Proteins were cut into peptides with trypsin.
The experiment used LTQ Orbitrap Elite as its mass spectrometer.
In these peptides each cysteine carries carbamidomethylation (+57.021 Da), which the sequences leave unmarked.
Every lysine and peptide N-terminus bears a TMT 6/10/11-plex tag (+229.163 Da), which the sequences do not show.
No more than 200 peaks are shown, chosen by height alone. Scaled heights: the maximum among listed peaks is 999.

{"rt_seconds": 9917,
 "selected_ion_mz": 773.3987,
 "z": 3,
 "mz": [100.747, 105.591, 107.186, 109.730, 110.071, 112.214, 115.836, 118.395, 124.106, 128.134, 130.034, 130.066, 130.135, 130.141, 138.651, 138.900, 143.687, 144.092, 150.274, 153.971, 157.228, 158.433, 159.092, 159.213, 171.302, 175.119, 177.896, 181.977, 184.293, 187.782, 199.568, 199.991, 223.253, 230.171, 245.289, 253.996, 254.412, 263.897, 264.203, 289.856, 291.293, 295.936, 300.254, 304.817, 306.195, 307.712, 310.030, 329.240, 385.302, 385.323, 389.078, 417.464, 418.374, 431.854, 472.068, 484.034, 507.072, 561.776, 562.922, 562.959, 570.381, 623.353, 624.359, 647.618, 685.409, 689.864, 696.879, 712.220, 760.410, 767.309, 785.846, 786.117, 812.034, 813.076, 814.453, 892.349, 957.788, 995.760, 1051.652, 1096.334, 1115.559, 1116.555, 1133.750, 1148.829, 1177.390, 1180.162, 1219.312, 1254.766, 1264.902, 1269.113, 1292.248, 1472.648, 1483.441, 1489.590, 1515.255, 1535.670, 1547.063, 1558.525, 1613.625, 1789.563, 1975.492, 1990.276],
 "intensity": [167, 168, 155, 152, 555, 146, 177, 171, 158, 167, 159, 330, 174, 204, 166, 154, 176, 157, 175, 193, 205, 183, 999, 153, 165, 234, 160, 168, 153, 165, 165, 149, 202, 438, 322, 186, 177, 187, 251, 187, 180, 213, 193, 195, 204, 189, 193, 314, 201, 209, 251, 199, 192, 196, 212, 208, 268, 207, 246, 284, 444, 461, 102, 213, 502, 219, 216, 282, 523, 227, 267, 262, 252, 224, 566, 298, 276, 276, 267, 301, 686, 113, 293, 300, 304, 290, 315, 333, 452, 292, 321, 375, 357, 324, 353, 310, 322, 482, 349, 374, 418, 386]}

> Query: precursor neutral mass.
A neutral mass of 2317.174 Da follows from (m/z − 1.00728) × 3.

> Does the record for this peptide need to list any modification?
No, none to report.

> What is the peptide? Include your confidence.
1) VLQDEWDAQMLHSFTLR: high, 99%

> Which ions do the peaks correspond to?
110.071 immonium H | 128.134 reporter | 130.135 reporter | 130.141 reporter | 159.092 immonium W | 175.119 y1 | 230.171 cleaved tag | 329.240 b1 | 570.381 b3 | 623.353 y5 | 624.359 y5 isotope | 685.409 b4 | 760.410 y6 | 814.453 b5 | 1115.559 b7 | 1116.555 b7 isotope

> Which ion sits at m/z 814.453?
That peak, m/z 814.453, is b5: the first 5 residues (VLQDE), charge 1+.

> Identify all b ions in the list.
b1, b3, b4, b5 and b7.